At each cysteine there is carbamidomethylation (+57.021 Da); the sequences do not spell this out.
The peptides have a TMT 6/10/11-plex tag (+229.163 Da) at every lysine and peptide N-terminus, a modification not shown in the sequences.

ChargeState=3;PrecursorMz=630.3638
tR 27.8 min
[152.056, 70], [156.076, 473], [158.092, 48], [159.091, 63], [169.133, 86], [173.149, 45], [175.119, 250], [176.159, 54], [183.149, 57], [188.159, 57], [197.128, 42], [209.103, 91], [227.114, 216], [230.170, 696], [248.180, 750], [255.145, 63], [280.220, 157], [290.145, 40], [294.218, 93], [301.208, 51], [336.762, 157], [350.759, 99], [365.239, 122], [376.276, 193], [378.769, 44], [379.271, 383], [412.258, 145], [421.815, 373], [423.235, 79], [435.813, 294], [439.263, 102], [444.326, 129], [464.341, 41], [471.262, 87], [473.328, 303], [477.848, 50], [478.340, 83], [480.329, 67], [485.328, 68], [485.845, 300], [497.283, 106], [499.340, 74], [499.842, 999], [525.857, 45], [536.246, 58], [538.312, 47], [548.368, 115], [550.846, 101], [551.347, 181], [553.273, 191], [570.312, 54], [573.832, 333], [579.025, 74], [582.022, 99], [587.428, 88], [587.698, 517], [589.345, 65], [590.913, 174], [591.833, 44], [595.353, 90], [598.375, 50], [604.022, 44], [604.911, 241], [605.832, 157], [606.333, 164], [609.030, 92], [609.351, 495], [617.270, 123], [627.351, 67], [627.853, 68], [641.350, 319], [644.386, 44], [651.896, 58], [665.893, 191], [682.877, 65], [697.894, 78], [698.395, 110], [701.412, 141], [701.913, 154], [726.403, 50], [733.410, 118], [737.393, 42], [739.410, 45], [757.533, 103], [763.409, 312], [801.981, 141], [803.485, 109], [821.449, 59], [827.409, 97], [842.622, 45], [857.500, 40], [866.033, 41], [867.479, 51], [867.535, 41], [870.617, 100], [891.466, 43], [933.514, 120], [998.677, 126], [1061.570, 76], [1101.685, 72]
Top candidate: KLGIQPIPM[Oxidation]M[Oxidation]DR - very high, 99%
Molecular formula: C77[13C]8H147N19[15N]2O22S2; Mass error: +0.8 ppm; Intensity explained: 29%; Cleavages seen: 9 of 11; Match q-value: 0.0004; Protein: cAMP and cAMP-inhibited cGMP 3',5'-cyclic phosphodiesterase 10A (Pde10a, Q9QYJ6); Protein positions: 705-716
Ion assignments: 158.092 y1-NH3 | 175.119 y1 | 230.170 cleaved tag | 290.145 y2 | 294.218 b1++ | 350.759 b2++ | 379.271 b3++ | 412.258 int. LGIQ | 435.813 b4++ | 499.842 b5++ | 548.368 b6++ | 587.428 b1 | 604.911 b7++ | 609.030 p-CH4SO+++ | 617.270 y5-CH4SO | 757.533 b3 | 827.409 y7-CH4SO | 842.622 a4 | 870.617 b4 | 998.677 b5

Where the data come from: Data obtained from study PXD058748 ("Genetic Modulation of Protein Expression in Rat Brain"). Species sampled: Rattus norvegicus. The digesting enzyme was trypsin. Fragmentation: HCD; instrument: Orbitrap Fusion.